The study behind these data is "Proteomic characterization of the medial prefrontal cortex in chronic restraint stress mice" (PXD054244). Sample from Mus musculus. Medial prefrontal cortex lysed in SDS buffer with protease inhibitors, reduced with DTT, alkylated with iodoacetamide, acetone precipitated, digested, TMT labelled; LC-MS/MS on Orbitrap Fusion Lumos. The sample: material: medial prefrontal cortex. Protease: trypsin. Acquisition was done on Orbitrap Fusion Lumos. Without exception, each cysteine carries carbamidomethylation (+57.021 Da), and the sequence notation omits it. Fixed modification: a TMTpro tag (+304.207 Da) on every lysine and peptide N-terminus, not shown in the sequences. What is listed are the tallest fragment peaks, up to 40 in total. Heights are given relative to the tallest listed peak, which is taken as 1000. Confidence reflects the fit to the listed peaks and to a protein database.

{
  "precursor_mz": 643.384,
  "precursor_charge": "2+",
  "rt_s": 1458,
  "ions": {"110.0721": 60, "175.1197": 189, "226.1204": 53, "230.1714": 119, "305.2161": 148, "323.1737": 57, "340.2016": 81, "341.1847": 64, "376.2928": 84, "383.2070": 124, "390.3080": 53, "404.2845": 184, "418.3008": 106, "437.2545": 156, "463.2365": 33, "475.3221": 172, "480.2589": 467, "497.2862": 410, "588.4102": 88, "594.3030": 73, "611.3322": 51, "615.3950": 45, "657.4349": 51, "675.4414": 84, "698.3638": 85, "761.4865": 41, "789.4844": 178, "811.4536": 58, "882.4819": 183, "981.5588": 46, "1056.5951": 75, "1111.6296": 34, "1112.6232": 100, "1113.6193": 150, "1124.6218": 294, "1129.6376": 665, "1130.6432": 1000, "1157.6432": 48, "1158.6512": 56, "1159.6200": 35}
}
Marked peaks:
m/z 175.1197: y1 +R
m/z 497.2862: y4 +PPQ
m/z 611.3322: y5 +N
m/z 698.3638: y6 +S
m/z 811.4536: y7 +I
m/z 882.4819: y8 +A
m/z 404.2845: b1 +V
m/z 475.3221: b2 +A
m/z 588.4102: b3 +I
m/z 675.4414: b4 +S
m/z 789.4844: b5 +N
m/z 383.2070: y3-NH3
m/z 480.2589: y4-NH3
m/z 594.3030: y5-NH3
m/z 657.4349: b4-H2O
m/z 376.2928: a1
m/z 761.4865: a5
m/z 226.1204: internal PQ
m/z 323.1737: internal PPQ
m/z 305.2161: whole tag
Best candidate: VAISNPPQR
Confidence: confident, 99%
Calculated mass: 1284.7475 Da; Share of listed intensity explained: 46%; Source protein: Spliceosome associated factor 3, U4/U6 recycling protein (Sart3, Q9JLI8); Species: Mus musculus; Observed mass: 1284.753 Da